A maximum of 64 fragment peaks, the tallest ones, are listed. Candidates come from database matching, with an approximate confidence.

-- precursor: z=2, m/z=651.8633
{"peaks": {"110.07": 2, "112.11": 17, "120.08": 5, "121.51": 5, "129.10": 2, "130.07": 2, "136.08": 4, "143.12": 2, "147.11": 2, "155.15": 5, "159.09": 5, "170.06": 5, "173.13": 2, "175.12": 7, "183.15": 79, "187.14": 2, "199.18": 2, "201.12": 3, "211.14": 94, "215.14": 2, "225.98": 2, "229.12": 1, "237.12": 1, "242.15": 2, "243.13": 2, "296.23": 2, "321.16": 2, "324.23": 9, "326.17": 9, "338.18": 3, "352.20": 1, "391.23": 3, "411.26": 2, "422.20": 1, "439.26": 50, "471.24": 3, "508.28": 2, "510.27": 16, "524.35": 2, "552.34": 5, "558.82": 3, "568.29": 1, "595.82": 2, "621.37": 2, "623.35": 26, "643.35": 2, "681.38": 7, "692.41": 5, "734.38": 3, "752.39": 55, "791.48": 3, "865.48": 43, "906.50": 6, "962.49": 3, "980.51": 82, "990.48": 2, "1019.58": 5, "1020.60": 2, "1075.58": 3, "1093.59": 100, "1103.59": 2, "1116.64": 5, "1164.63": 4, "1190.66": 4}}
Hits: {"WPLDVALAYVR": 0.85}
Chemical formula: C63H95N15O15
Monoisotopic mass: 1301.7132 Da
Share of listed intensity explained: 7%
Backbone bonds with an ion: 8 of 10
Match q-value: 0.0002
Assigned peaks: 136.08 immonium Y, 159.09 immonium W, 175.12 y1, 508.28 y4, 558.82 y10(2+), 621.37 y5, 643.35 p-NH3(2+), 692.41 y6, 791.48 y7, 906.50 y8, 1019.58 y9, 1116.64 y10

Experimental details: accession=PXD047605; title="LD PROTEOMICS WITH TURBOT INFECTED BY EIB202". Derived from Scophthalmus maximus. Protease used: trypsin. MS instrument: Q Exactive HF | fragmentation: HCD.